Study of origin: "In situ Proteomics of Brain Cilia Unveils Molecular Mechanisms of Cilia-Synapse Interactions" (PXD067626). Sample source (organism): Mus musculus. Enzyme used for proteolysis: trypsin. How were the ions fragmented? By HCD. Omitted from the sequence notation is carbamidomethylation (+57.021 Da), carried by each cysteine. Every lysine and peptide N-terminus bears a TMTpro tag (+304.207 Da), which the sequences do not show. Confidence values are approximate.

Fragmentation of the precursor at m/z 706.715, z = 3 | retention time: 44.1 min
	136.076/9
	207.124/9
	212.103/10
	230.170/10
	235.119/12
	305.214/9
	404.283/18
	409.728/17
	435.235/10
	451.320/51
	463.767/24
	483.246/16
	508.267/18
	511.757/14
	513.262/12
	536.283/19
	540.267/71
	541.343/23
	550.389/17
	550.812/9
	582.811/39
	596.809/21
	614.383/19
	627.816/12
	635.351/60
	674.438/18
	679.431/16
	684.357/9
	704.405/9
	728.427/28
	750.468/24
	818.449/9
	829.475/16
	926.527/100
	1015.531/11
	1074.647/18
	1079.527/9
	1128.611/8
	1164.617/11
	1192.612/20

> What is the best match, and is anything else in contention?
1. VHYNM[Oxidation]GGIPTNYK (confidence 99%)

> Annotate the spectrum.
* 136.076 = imm(Y)
* 305.214 = tag ion
* 404.283 = b1
* 409.728 = b4^2
* 451.320 = y1
* 463.767 = y5^2
* 483.246 = b5^2
* 511.757 = b6^2
* 540.267 = b7^2
* 541.343 = b2
* 596.809 = b8^2
* 614.383 = y2
* 704.405 = b3
* 728.427 = y3
* 818.449 = b4
* 829.475 = y4
* 926.527 = y5
* 1015.531 = b7-64
* 1079.527 = b7
* 1128.611 = b8-64
* 1164.617 = a8
* 1192.612 = b8

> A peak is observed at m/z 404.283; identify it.
Peak m/z 404.283 -> b1: the first residue (V), charge 1+.

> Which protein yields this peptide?
Succinate dehydrogenase [ubiquinone] flavoprotein subunit, mitochondrial (Sdha, Q8K2B3), residues 406 to 418.

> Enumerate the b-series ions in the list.
b1, b2, b3, b4, b5, b6, b7 and b8.

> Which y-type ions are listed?
y1, y2, y3, y4 and y5.